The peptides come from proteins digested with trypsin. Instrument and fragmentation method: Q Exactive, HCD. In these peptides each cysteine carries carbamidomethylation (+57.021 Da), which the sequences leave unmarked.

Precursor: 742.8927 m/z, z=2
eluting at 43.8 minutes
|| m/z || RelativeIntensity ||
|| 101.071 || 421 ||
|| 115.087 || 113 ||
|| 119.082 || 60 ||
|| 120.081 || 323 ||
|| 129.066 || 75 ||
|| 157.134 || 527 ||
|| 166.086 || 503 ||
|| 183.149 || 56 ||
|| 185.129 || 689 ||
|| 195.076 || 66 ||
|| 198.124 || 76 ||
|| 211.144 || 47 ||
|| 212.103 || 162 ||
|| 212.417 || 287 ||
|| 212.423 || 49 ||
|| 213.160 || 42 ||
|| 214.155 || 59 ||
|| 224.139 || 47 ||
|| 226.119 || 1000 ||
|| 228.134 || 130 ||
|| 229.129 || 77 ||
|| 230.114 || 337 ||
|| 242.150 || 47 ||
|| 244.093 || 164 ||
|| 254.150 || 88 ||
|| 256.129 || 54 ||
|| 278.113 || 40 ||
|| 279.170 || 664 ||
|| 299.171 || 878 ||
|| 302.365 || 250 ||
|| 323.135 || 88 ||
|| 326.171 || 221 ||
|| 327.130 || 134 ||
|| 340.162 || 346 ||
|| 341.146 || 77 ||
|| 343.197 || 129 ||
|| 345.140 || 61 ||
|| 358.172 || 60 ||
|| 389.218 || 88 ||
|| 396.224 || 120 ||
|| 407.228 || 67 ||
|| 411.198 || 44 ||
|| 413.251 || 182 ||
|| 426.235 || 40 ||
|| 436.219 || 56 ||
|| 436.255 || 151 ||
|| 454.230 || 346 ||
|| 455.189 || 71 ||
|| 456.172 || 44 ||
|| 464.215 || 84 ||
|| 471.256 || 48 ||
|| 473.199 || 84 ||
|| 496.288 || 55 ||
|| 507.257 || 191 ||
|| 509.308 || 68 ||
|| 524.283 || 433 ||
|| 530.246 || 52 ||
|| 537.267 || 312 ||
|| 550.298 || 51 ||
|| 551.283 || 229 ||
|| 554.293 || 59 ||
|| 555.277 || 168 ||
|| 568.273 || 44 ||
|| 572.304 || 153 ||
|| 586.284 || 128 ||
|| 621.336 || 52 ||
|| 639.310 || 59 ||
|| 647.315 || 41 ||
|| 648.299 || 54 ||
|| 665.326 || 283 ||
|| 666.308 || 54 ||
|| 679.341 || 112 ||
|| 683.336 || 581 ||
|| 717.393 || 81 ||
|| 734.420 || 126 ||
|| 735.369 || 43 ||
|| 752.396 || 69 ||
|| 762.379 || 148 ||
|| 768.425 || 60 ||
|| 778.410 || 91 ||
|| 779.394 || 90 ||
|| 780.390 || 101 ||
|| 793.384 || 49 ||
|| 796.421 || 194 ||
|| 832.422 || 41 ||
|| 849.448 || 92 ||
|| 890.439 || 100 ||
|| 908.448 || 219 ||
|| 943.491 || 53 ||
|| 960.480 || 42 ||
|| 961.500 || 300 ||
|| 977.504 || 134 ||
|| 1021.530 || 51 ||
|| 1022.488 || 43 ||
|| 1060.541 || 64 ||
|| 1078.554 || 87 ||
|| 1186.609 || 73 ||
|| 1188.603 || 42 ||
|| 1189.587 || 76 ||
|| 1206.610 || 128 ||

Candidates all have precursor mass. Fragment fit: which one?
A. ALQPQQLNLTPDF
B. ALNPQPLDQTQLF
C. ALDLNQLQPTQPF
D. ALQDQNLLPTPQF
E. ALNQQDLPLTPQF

Answer B: ALNPQPLDQTQLF. Series b and y, matched ions: 2 for A, 15 for B, 3 for C, 2 for D and 4 for E.

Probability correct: 99%
Ions assigned:
101.07,immonium Q
120.08,immonium F
157.13,a2
166.09,y1
185.13,b2
279.17,y2
299.17,b3
326.17,PLD internal
327.13,DQT-H2O internal
340.16,NPQ internal
343.20,TQL internal
345.14,DQT internal
358.17,QTQ internal
389.22,y3-H2O
396.22,b4
407.23,y3
436.26,PQPL internal
454.23,QPLD internal
471.26,QTQL internal
473.20,DQTQ internal
496.29,a5
507.26,b5-NH3
524.28,b5
551.28,PQPLD internal
555.28,PLDQT internal
621.34,b6
679.34,PQPLDQ internal
683.34,PLDQTQ internal
717.39,b7-NH3
734.42,b7
832.42,b8-NH3
849.45,b8
943.49,y8-H2O
960.48,b9-NH3
961.50,y8
977.50,b9
1060.54,b10-H2O
1078.55,b10
1186.61,y10
1188.60,b11-H2O
1189.59,b11-NH3
1206.61,b11